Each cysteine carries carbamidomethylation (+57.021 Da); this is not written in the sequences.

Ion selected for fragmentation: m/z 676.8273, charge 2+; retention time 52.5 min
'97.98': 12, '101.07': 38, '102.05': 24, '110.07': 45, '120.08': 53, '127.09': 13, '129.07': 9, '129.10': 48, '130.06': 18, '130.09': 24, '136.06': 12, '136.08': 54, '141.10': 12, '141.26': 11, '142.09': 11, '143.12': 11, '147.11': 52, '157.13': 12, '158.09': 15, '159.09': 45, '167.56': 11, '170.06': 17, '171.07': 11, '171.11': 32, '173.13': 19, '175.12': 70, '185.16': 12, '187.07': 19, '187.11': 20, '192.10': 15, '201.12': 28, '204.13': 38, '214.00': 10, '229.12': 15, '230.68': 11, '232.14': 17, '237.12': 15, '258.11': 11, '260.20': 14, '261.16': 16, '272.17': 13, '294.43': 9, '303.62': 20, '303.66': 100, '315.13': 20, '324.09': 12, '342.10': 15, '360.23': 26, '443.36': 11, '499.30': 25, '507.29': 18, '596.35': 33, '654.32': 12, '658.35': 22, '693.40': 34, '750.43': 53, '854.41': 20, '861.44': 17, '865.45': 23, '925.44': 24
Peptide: IGEQAEAM(ox)FGVGK [99%]
Modified residues: oxidation on M8
Mass error: -3.1 ppm
Cleavages seen: 8 of 12
From protein: Inositol 1,4,5-trisphosphate-gated calcium channel ITPR3 (ITPR3, Q14573)
Taxon: Homo sapiens
Measured neutral mass: 1351.640 Da
Order taken from the database: I1-G2, E3-Q4, E6-A7, G10-V11
Identified fragments: 147.11 (y1), 204.13 (y2), 360.23 (y4), 507.29 (y5), 654.32 (y6), 854.41 (y8), 925.44 (y9), 171.11 (b2), 129.10 (y1-18), 130.09 (y1-17), 187.11 (y2-17), 861.44 (y9-64), 143.12 (a2), 315.13 (int. GEQ), 101.07 (imm(Q)), 102.05 (imm(E)), 120.08 (imm(F))

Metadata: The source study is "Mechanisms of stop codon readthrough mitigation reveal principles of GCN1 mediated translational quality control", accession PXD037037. The study's record names Caenorhabditis elegans and Homo sapiens. The digesting enzyme was trypsin. Precursors were fragmented using HCD; instrument: Q Exactive HF.